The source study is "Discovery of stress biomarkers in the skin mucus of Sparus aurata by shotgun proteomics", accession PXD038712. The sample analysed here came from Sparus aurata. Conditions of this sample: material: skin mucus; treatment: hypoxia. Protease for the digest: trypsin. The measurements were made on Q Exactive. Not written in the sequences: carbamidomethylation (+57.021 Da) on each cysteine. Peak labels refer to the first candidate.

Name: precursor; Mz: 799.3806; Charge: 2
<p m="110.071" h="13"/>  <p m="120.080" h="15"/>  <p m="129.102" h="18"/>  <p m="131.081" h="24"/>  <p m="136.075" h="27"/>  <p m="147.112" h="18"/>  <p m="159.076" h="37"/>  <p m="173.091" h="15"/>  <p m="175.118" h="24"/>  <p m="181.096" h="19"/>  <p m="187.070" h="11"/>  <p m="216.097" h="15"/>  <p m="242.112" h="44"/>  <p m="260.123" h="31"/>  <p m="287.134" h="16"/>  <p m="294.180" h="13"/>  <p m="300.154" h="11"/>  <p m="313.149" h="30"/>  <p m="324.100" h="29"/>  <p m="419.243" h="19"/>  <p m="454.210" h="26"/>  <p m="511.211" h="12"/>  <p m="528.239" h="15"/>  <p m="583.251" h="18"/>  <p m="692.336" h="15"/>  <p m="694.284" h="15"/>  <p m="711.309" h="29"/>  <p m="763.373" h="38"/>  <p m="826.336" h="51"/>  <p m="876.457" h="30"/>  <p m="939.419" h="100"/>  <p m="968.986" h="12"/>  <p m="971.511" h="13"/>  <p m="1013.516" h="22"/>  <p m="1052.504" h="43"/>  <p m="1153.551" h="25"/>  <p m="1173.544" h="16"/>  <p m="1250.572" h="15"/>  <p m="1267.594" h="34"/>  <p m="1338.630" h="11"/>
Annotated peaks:
120.080: immonium F
129.102: y1-H2O
131.081: a2
147.112: y1
159.076: b2
173.091: int(AT)
216.097: int(NT)
242.112: b3-H2O
260.123: b3
287.134: int(TAN)
294.180: y2
313.149: b4-H2O
454.210: y3
528.239: b6-H2O
583.251: y4
694.284: y5-NH3
711.309: y5
826.336: y6
939.419: y7
1052.504: y8
1153.551: y9
1250.572: y10-NH3
1267.594: y10
1338.630: y11
Assignment: SATANTILDQECFK [high, 99%]
Mods: only the fixed ones | Molecular formula: C67H108N18O25S | Calculated monoisotopic mass: 1596.7454 Da | Bonds covered: 12 of 13 | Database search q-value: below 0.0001 | Taxon: Sparus aurata | Precursor neutral mass: 1596.747 Da